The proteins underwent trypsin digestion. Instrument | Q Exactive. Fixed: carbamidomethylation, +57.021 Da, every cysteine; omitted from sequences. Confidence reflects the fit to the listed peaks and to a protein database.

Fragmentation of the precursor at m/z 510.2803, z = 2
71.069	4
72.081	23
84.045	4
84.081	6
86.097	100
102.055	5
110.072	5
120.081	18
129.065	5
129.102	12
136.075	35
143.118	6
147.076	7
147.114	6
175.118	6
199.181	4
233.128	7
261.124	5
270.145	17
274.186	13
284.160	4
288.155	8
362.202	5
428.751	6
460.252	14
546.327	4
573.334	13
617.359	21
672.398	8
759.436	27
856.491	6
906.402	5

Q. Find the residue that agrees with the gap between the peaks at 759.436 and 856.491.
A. A difference of 97.055 is observed; it matches proline (P), residue mass 97.053.

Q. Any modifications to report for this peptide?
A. None.

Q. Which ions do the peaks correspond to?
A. 175.118 = y1 | 274.186 = y2 | 460.252 = y4 | 573.334 = y5 | 672.398 = y6 | 759.436 = y7 | 856.491 = y8 | 428.751 = y8^2+ | 261.124 = b2 | 233.128 = a2 | 284.160 = int. PSV | 72.081 = imm V | 84.045 = imm E-18 | 86.097 = imm L/I | 102.055 = imm E | 136.075 = imm Y

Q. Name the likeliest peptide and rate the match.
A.
* YPSVLGEVR (0.99)

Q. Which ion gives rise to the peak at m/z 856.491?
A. The signal at m/z 856.491 corresponds to y8, namely the last 8 residues (PSVLGEVR), charge 1+.

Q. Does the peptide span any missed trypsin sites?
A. No missed sites.

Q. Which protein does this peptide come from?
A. acetylornithine transaminase (THAPSDRAFT_270136, B8CGH5, Thalassiosira pseudonana), residues 402 to 410.